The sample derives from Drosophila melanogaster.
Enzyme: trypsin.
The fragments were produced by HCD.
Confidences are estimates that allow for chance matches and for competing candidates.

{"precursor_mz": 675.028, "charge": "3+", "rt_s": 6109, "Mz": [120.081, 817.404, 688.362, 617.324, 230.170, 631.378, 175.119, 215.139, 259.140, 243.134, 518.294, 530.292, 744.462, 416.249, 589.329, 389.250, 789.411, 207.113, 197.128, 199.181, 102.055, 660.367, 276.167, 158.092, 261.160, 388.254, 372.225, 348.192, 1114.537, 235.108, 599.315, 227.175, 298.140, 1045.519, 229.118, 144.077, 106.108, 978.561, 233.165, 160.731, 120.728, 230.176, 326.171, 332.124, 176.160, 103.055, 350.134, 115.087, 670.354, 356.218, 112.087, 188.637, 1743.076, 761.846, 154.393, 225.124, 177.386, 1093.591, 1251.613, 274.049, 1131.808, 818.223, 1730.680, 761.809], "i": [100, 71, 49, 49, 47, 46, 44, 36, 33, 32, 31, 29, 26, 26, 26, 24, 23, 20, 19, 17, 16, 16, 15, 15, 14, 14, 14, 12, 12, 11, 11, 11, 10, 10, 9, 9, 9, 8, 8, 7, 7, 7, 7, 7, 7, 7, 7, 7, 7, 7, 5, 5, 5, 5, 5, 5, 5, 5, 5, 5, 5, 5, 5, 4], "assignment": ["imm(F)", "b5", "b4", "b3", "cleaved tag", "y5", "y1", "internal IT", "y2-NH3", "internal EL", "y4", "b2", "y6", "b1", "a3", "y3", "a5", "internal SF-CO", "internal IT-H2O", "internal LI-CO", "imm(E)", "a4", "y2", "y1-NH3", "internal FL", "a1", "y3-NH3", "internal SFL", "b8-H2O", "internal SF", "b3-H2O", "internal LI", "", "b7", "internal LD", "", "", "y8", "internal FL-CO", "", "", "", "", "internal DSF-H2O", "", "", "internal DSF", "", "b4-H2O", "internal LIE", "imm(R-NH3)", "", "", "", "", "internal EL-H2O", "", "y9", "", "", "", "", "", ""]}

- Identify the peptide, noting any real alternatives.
  [TMT6plex]-WNSAELDSFLIEITR
Estimated probability: 0.99
Also possible: none in contention

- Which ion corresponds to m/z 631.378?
  Peak at m/z 631.378, assigned y5: the last 5 residues (IEITR), charge 1+.